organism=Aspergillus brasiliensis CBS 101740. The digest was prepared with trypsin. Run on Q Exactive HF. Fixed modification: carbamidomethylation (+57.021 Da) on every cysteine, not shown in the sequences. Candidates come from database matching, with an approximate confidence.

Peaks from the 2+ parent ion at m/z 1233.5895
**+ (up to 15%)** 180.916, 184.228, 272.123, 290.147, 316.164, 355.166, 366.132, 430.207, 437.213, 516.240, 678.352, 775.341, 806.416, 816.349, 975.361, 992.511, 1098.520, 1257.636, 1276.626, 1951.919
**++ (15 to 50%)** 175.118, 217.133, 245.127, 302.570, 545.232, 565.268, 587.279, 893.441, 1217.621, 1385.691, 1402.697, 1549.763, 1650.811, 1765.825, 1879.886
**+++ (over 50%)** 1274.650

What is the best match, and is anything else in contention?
{"VGDPFANDTFQGPQVSQLQFDR": "secure, 99%"}

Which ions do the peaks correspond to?
y1 = 175.118; int. PF-CO = 217.133; int. PF = 245.127; b3 = 272.123; y2 = 290.147; int. PFA = 316.164; int. PFAN = 430.207; y3 = 437.213; b5 = 516.240; int. PFAND = 545.232; y4 = 565.268; b6 = 587.279; y5 = 678.352; y6 = 806.416; b8 = 816.349; y7 = 893.441; y8 = 992.511; y10 = 1217.621; y11 = 1274.650; y12 = 1402.697; y13 = 1549.763; y14 = 1650.811; y15 = 1765.825; y16 = 1879.886

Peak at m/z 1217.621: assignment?
m/z 1217.621 is y10: the last 10 residues (PQVSQLQFDR), charge 1+.

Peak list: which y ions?
y1, y2, y3, y4, y5, y6, y7, y8, y10, y11, y12, y13, y14, y15 and y16.

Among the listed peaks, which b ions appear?
b3, b5, b6 and b8.

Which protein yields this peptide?
Aldehyde dehydrogenase (ASPBRDRAFT_194438, A0A1L9UPC5), residues 328 to 349.